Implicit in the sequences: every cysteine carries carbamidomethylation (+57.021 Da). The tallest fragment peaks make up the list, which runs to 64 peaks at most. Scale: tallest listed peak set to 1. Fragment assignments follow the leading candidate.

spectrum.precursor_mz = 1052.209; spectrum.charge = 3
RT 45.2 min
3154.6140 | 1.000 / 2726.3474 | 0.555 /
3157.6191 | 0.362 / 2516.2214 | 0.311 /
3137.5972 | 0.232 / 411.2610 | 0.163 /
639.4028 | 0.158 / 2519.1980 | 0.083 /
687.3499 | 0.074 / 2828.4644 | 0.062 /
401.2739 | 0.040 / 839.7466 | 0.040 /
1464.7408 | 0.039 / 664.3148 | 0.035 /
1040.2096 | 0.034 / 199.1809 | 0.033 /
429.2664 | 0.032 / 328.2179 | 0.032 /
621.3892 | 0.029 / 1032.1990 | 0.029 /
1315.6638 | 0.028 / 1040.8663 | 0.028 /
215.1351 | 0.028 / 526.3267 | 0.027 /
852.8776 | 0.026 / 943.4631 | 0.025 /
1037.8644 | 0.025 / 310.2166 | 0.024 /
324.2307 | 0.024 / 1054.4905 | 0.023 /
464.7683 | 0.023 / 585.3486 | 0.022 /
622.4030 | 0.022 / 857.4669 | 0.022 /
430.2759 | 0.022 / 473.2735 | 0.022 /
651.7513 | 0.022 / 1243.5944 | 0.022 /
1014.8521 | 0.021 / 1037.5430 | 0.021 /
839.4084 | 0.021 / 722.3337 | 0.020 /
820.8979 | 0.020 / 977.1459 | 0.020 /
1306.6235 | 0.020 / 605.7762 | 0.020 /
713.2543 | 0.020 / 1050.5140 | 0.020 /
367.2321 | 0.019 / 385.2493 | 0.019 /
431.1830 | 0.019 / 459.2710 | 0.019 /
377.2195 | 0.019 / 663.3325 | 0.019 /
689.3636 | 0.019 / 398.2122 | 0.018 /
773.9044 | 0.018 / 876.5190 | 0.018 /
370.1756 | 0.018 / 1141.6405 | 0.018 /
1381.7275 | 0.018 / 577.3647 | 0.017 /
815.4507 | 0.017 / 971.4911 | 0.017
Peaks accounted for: [(199.1809, "a2"), (310.2166, "b3-H2O"), (328.2179, "b3"), (401.2739, "a4"), (411.2610, "b4-H2O"), (429.2664, "b4"), (459.2710, "y5"), (464.7683, "y9^2"), (526.3267, "b5"), (621.3892, "b6-H2O"), (639.4028, "b6"), (687.3499, "y7"), (773.9044, "y14^2"), (815.4507, "y8"), (1306.6235, "y24-NH3^2"), (1381.7275, "y13-H2O"), (1464.7408, "y27^2"), (2516.2214, "y23"), (2726.3474, "y25"), (3154.6140, "precursor")]
Interpretation: LLTTPLPGQDEDSQLFQDLDLKPMGGAVR
Conf.: 90%
Competing matches: none
Mods: none
Monoisotopic mass: 3153.6016 Da
Intensity explained: 62%
Bond coverage: 10 of 28
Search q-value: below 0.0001
Precursor neutral mass: 3153.605 Da
Order taken from the database: P7-L15, F16-D20, P23-M24, G25-R29

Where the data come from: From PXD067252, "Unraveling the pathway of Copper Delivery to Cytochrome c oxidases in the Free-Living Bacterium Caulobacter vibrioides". The sample under study is from Caulobacter vibrioides NA1000. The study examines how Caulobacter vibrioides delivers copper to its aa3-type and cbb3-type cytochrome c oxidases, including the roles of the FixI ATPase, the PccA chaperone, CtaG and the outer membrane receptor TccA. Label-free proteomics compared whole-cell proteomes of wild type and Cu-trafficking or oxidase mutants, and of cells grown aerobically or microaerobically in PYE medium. Conditions of this sample: strain: NA1000; material: whole cells. Proteolysis: trypsin. The mass spectrometer was timsTOF Pro.